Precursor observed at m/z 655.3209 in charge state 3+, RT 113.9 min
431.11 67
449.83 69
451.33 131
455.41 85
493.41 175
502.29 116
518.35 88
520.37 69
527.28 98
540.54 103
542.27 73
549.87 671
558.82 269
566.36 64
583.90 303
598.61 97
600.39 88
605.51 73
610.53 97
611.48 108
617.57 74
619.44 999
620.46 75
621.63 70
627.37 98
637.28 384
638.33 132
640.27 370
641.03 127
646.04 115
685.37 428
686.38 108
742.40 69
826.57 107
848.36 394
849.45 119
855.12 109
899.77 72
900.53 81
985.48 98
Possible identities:
1. [TMTpro]-FSETFSLYPQFM[Oxidation]F	weak
Ions assigned:
431.11 67 ?
449.83 69 ?
451.33 131 ?
455.41 85 ?
493.41 175 b6-H2O²⁺
502.29 116 b6²⁺
518.35 88 ?
520.37 69 ?
527.28 98 ?
540.54 103 ?
542.27 73 ?
549.87 671 b7-H2O²⁺
558.82 269 b7²⁺
566.36 64 ?
583.90 303 ?
598.61 97 ?
600.39 88 ?
605.51 73 ?
610.53 97 ?
611.48 108 ?
617.57 74 ?
619.44 999 ?
620.46 75 ?
621.63 70 ?
627.37 98 ?
637.28 384 ?
638.33 132 ?
640.27 370 a3 or b8²⁺
641.03 127 ?
646.04 115 ?
685.37 428 y5
686.38 108 y5 13C
742.40 69 ?
826.57 107 b11²⁺
848.36 394 y6
849.45 119 y6 13C
855.12 109 ?
899.77 72 ?
900.53 81 ?
985.48 98 b6-H2O

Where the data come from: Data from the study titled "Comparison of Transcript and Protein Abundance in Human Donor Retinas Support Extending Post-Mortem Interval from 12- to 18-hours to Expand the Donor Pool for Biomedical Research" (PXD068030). The sample was taken from Homo sapiens. Recorded for this sample: material: retina (macular punch inferior to fovea); mixed in multiplex: post-mortem interval 12 h and 18 h, 7 donors; fraction: high pH fraction 32% acetonitrile. Cleaved with trypsin. Which instrument and fragmentation? Orbitrap Eclipse and CID. MS2 resolution: low (0.5 m/z tolerance).